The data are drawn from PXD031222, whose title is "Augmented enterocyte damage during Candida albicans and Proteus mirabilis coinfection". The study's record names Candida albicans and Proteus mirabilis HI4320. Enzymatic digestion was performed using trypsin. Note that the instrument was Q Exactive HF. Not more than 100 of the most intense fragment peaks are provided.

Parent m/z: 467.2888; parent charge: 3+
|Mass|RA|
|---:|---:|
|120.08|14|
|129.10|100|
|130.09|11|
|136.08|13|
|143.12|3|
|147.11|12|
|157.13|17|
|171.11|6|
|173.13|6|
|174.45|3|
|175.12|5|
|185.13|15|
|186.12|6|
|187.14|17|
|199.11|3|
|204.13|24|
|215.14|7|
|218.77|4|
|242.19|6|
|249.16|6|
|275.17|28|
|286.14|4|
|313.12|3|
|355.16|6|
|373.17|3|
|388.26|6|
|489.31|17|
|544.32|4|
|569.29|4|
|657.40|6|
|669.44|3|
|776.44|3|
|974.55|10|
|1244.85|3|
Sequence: IALKPTSSITIAGK (very high, 99%)
Mass error: -0.0 ppm | Explained intensity: 67% | Bond coverage: 7 of 13 | Measured neutral mass: 1398.845 Da | Stretches of unproven order: I1-A2, L3-K4, P5-I9
Fragment ions: 147.11 [y1 +K], 204.13 [y2 +G], 275.17 [y3 +A], 388.26 [y4 +I], 489.31 [y5 +T], 974.55 [y10], 185.13 [b2 +IA], 129.10 [y1-H2O], 130.09 [y1-NH3], 186.12 [y2-H2O], 157.13 [a2], 286.14 [internal PTS], 373.17 [internal PTSS]